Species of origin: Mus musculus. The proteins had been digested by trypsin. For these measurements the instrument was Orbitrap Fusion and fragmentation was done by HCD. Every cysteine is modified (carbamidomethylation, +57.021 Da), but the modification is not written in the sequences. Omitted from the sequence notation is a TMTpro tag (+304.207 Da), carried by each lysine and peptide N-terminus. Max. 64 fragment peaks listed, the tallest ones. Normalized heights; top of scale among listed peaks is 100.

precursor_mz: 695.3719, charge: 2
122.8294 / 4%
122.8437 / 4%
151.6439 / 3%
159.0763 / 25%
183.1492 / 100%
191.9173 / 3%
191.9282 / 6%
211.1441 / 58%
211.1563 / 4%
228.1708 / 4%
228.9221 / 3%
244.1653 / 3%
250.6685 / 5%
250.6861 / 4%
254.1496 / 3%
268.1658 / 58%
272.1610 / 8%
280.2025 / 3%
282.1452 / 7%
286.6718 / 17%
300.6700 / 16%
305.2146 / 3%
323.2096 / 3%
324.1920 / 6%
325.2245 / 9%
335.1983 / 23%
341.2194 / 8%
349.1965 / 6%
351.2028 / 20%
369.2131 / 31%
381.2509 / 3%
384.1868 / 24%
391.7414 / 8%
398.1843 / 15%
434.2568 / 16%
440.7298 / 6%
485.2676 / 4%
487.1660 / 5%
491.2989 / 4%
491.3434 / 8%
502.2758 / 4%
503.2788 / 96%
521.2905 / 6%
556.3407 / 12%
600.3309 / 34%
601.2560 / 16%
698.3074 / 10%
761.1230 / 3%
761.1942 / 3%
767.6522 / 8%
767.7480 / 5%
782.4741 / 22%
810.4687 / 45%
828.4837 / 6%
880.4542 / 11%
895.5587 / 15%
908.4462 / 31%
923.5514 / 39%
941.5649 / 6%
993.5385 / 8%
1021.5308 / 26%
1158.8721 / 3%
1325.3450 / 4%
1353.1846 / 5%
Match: ES(ph)PPLLPPR
Match confidence: 98%
Mods: phosphorylation on S2; Theoretical neutral mass: 1388.7390 Da; Intensity explained: 35%; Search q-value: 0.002; Taxon: Mus musculus
Fragment ions: b2-H3PO4 503.2788 | b5-H3PO4 810.4687 | b6-H3PO4 923.5514 | b3-H3PO4 600.3309 | b5 908.4462 | b6 1021.5308 | b2 601.2560 | b1 434.2568 | a5 880.4542 | b3 698.3074 | a6 993.5385 | tag ion 305.2146